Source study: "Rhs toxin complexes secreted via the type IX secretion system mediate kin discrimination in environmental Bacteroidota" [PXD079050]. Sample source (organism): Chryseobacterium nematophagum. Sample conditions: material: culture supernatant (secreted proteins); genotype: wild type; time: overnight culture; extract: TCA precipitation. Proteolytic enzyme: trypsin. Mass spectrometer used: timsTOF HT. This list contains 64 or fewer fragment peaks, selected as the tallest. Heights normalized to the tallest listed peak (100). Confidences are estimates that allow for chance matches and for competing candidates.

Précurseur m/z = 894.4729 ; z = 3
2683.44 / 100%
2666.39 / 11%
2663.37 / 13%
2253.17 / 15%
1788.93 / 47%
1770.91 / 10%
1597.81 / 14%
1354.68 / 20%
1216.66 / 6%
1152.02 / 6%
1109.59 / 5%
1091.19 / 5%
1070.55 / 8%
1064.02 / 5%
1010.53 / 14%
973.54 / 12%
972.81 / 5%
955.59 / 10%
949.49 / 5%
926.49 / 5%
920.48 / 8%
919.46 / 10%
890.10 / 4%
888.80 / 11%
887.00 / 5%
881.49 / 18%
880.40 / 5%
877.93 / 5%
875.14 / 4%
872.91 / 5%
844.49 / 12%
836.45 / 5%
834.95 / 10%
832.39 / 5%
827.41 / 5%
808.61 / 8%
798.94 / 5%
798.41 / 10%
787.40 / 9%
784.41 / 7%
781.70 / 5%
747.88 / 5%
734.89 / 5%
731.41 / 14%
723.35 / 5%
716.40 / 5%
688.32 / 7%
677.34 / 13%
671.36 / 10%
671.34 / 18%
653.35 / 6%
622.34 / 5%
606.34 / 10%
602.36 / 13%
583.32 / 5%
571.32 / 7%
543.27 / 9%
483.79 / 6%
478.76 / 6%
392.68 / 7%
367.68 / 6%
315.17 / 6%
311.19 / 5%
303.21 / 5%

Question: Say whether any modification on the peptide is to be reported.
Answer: No modification to report.

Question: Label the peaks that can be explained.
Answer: 303.21 -> y2 +KR, 602.36 -> y5 +GLE, 731.41 -> y6 +E, 844.49 -> y7 +I, 973.54 -> y8 +E, 836.45 -> y14(2+), 2253.17 -> y19, 671.34 -> b6, 881.49 -> b8 +PI, 1010.53 -> b9 +E, 1109.59 -> b10 +V, 677.34 -> b12(2+) +ED, 798.41 -> b14(2+) +LE, 919.46 -> b16(2+) +IE, 478.76 -> y8-NH3(2+), 653.35 -> b6-H2O, 888.80 -> precursor-NH3(3+)

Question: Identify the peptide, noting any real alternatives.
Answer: NTRGELPIEVEDLEIEIEGLEKR, confident

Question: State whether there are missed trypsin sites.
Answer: The enzyme failed to cut after R3 and K22, giving a count of 2.

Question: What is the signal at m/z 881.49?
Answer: For m/z 881.49, the assignment is b8: the first 8 residues (NTRGELPI), charge 1+.

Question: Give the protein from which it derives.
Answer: Zinc ribbon domain protein (D1631_13110, A0A3M7TI79), residues 31 to 53.

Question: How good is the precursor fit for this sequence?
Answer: The m/z calculates to 894.4713, so the error is +1.8 ppm.